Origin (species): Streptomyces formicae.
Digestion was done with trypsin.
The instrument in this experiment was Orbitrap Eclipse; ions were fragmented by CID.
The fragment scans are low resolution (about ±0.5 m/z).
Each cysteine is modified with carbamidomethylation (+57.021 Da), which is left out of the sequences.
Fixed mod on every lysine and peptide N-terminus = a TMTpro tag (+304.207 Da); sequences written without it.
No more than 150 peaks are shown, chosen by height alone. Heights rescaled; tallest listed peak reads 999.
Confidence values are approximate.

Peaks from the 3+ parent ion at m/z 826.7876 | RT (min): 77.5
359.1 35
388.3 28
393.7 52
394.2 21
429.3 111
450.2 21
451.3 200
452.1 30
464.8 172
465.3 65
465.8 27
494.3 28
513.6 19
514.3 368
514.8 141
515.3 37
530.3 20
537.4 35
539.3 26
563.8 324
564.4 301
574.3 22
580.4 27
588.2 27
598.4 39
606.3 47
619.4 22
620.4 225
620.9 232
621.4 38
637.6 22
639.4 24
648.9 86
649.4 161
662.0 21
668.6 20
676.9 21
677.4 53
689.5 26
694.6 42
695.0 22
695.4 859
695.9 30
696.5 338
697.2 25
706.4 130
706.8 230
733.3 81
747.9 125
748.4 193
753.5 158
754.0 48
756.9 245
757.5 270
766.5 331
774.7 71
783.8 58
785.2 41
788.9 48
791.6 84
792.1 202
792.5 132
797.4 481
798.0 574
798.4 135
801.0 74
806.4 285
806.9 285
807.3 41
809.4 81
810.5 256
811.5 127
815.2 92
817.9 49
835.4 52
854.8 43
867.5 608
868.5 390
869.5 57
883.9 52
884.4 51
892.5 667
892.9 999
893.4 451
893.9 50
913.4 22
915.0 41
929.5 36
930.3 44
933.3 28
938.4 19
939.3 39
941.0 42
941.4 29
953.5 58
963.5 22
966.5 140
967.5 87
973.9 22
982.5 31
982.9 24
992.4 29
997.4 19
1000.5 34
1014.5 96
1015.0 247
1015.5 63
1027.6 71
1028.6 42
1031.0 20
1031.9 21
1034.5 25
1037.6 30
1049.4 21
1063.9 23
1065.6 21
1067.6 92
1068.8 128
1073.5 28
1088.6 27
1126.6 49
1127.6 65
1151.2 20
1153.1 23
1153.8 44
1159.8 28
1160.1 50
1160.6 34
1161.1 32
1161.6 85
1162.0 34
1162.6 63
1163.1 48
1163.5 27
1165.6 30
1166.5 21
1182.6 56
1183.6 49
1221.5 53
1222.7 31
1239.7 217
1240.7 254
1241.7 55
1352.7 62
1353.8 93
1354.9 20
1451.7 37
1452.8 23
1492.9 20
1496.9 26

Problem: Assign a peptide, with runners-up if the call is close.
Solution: GSEAHAAVVIGDTVGDPFK
Conf.: 99%

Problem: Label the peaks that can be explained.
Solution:
451.3,y(1) +K
598.4,y(2) +F
695.4,y(3) +P
810.5,y(4) +D
867.5,y(5) +G
966.5,y(6) +V
1067.6,y(7) +T
1182.6,y(8) +D
1352.7,y(10) +IG
676.9,y(10)^2+
1451.7,y(11) +V
429.3,b(6)^2+
464.8,b(7)^2+ +A
1027.6,b(8) +V
514.3,b(8)^2+
1126.6,b(9) +V
563.8,b(9)^2+
648.9,b(11)^2+ +IG
706.4,b(12)^2+ +D
756.9,b(13)^2+ +T
806.9,b(14)^2+ +V
892.9,b(16)^2+ +GD
941.0,b(17)^2+ +P
1014.5,b(18)^2+ +F
580.4,y(2)-H2O
792.5,y(4)-H2O
747.9,b(13)-H2O^2+
797.4,b(14)-H2O^2+
620.4,b(10)^2+ or y(9)^2+
1239.7,y(9) or b(10)
452.1,y(1) 13C
868.5,y(5) 13C
967.5,y(6) 13C
1028.6,b(8) 13C
1183.6,y(8) 13C
1452.8,y(11) 13C